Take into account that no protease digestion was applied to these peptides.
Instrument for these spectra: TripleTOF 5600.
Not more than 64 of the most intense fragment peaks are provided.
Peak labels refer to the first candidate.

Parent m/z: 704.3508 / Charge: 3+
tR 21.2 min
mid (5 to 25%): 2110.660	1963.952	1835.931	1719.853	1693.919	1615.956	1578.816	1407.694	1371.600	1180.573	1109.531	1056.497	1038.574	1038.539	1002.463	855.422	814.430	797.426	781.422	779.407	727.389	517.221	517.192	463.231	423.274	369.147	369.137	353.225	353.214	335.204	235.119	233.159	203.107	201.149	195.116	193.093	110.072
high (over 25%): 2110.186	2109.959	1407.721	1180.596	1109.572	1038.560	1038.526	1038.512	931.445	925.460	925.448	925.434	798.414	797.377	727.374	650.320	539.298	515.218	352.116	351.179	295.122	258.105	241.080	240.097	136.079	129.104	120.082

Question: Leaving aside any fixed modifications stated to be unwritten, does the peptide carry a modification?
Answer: Yes - cyclisation to pyroglutamate on the N-terminus.

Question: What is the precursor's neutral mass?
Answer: 2110.031 Da, calculated as (m/z − 1.00728) × 3.

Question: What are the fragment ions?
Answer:
mz,ion
258.105,y2-H2O
335.204,b3-H2O
353.214,b3
463.231,b7++
515.218,y4-H2O
539.298,b4
650.320,b5-H2O
797.377,b6
925.448,b7
931.445,y8
1038.526,b8
1056.497,y10-NH3
1109.572,b9
1180.596,b10
1578.816,b14
1835.931,b16
1963.952,b17

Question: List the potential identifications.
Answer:
- [-17.0265]-QKLWEEQLAAAKAQQEQE	0.99

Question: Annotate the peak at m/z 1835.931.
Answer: Assignment for m/z 1835.931: b16, i.e. the first 16 residues (QKLWEEQLAAAKAQQE), charge 1+.

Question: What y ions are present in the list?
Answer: y8.

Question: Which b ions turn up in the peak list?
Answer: b3, b4, b6, b7, b8, b9, b10, b14, b16 and b17.